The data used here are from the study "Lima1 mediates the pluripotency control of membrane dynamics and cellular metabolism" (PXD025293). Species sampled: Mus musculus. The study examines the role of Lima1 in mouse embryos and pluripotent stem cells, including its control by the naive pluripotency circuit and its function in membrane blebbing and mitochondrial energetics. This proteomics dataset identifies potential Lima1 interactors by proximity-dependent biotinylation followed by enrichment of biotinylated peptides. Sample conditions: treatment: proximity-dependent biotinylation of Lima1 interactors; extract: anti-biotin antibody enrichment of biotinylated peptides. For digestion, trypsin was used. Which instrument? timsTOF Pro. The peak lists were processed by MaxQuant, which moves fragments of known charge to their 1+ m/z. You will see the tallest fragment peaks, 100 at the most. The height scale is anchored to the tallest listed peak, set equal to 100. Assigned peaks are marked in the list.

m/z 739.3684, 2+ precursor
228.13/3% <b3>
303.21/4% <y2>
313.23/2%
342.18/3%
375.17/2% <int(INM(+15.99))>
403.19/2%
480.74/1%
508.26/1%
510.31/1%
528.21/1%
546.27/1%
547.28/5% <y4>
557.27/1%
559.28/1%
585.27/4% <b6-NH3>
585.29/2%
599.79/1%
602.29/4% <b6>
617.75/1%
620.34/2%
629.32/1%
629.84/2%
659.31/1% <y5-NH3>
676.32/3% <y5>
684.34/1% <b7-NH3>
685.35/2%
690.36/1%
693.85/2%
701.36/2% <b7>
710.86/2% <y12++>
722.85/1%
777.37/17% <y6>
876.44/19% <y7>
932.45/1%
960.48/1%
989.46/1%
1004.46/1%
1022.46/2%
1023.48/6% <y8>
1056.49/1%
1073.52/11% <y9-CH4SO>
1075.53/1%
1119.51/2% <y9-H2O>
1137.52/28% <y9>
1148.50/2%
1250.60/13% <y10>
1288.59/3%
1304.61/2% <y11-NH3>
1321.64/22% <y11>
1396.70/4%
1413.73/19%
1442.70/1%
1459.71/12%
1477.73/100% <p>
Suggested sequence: GVAINM(+15.99)VTEEDKR (prob. 99%)
PTMs: oxidation on M6
Molecular formula: C60H104N18O23S
Calculated monoisotopic mass: 1476.7242 Da
Mass error: -1.3 ppm
Matched intensity: 75%
Cleavages seen: 10 of 12
From protein: Eukaryotic initiation factor 4A-I (Eif4a1, P60843)
Organism: Mus musculus
Residues whose order the peaks leave open: E10-D11, K12-R13